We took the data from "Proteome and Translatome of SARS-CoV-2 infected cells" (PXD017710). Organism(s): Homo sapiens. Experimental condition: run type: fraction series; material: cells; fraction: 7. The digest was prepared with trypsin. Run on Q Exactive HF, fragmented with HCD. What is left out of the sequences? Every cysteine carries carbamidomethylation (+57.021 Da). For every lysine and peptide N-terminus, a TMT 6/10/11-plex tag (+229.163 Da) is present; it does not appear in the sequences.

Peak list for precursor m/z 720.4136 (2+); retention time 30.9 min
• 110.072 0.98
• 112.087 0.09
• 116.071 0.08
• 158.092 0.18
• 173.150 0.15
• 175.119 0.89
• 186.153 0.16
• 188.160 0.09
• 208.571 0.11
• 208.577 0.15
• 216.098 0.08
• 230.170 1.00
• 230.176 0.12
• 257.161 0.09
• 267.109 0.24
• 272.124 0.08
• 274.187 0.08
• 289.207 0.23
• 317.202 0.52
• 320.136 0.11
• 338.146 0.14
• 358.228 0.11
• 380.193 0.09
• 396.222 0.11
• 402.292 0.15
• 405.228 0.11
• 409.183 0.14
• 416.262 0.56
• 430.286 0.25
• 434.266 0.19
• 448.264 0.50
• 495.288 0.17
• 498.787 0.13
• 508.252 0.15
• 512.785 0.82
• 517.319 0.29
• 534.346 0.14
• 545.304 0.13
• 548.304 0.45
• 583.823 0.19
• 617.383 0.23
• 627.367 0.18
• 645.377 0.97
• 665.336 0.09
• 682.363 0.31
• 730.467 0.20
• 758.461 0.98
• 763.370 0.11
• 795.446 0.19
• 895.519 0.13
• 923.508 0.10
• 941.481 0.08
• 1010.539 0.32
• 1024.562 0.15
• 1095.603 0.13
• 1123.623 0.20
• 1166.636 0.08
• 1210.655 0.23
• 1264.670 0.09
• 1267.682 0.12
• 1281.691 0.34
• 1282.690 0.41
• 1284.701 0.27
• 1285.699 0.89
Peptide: SLSQIHEAAVR
Reliability: 99%
PTMs: only the fixed ones
Molecular formula: C59[13C]4H107N18[15N]O19
Monoisotopic mass: 1438.8095 Da
Protein's organism: Homo sapiens
Fragment annotation: 230.170 [tag ion], 758.461 [b5+], 110.072 [imm H], 645.377 [b4+], 175.119 [y1+], 512.785 [b7++], 416.262 [y4+], 317.202 [b1+], 448.264 [b6++], 548.304 [b8++], 1010.539 [y9+], 682.363 [y6+], 517.319 [b3+], 430.286 [b2+], 267.109 [int. HE], 289.207 [a1+], 617.383 [a4+], 730.467 [a5+], 1123.623 [y10+], 795.446 [y7+], 583.823 [b9++], 158.092 [y1-NH3+], 627.367 [b4-H2O+], 508.252 [int. QIHE], 1024.562 [b7+], 402.292 [a2+], 409.183 [int. HEAA], 338.146 [int. HEA], 895.519 [b6+], 1095.603 [b8+], 545.304 [y5+], 320.136 [int. HEA-H2O], 923.508 [y8+], 112.087 [imm R-NH3], 257.161 [y2-NH3+], 665.336 [y6-NH3+], 380.193 [int. IHE], 1166.636 [b9+], 272.124 [int. EAA], 216.098 [int. SQ], 274.187 [y2+]